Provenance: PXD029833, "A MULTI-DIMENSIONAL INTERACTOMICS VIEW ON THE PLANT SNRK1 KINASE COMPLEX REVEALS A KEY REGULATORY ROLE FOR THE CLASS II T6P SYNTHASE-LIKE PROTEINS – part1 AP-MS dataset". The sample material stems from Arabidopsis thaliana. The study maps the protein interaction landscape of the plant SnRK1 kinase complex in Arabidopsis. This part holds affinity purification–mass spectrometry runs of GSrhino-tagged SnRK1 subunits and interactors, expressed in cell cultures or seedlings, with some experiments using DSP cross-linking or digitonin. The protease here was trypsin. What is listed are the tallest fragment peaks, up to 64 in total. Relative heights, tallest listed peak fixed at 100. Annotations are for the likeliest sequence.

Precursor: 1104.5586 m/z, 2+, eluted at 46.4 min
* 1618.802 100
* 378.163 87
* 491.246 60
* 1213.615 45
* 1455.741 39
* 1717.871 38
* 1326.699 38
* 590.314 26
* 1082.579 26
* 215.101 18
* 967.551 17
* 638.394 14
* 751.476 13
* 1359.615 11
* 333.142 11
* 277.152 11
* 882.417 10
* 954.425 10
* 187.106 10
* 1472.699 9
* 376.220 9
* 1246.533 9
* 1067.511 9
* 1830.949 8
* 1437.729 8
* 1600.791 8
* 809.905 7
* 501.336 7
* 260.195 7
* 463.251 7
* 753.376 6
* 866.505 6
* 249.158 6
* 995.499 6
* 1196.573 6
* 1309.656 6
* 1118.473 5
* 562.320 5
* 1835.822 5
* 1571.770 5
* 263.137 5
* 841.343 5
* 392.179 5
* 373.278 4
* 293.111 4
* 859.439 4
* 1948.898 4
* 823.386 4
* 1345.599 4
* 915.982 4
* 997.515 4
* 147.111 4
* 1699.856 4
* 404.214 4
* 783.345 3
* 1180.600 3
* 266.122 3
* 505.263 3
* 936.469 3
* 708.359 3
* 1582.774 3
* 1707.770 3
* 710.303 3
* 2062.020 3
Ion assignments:
147.111: y1
260.195: y2
373.278: y3
501.336: y4
638.394: y5
751.476: y6
866.505: y7
967.551: y8
1082.579: y9
1213.615: y10
1326.699: y11
1455.741: y12
1618.802: y13
809.905: y13(2+)
1717.871: y14
859.439: y14(2+)
1830.949: y15
915.982: y15(2+)
997.515: y16(2+)
215.101: b2
378.163: b3
491.246: b4
590.314: b5
753.376: b6
882.417: b7
995.499: b8
1707.770: b14
2062.020: b17
1437.729: y12-18
1600.791: y13-18
1699.856: y14-18
187.106: a2
463.251: a4
562.320: a5
249.158: internal YL-28
263.137: internal VY
266.122: internal HQ
277.152: internal YL
293.111: internal YE
376.220: internal VYL
392.179: internal VYE
505.263: internal LVYE
Top candidate: DVYLVYELMDTDLHQIIK, 90%
Chemical formula: C101H158N22O31S
Precursor mass error: -7.1 ppm
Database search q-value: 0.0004
Neutral mass: 2207.103 Da
Residues whose order the peaks leave open: D1-V2